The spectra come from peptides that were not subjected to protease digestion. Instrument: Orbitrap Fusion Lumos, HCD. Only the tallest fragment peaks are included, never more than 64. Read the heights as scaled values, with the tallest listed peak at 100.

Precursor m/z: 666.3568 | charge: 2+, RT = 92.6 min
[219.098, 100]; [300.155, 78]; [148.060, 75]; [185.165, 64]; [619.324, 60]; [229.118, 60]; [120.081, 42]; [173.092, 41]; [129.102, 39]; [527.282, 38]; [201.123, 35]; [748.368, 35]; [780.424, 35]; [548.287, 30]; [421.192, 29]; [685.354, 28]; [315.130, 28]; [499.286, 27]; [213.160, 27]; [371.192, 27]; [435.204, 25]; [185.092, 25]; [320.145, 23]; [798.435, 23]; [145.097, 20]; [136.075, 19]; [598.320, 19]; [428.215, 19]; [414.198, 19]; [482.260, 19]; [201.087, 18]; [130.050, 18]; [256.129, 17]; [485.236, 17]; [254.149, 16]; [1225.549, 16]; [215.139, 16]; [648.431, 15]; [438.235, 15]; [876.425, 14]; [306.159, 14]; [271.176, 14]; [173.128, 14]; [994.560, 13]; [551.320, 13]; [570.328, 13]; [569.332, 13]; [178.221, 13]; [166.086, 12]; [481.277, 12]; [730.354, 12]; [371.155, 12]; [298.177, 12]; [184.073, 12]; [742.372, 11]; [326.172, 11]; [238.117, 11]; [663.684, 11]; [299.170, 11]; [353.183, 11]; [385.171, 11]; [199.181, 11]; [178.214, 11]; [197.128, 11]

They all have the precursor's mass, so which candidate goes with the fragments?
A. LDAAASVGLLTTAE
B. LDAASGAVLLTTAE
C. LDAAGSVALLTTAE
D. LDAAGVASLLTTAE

It is D, LDAAGVASLLTTAE. Ion types: b and y; matched: 9 for A, 9 for B, 10 for C and 12 for D.

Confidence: very high, 99%
Fragment assignments:
y2	219.098
b3	300.155
y1	148.060
b2	229.118
internal-TA	173.092
b6	527.282
a2	201.123
b9-H2O	780.424
y4	421.192
b8	685.354
internal-DAAG	315.130
a6	499.286
b4	371.192
y3	320.145
b9	798.435
internal-TA-CO	145.097
b7	598.320
b5	428.215
y2-H2O	201.087
y1-H2O	130.050
internal-LT	215.139
b11-H2O	994.560
a7	570.328
internal-AAGV	299.170
b4-H2O	353.183
internal-LT-H2O	197.128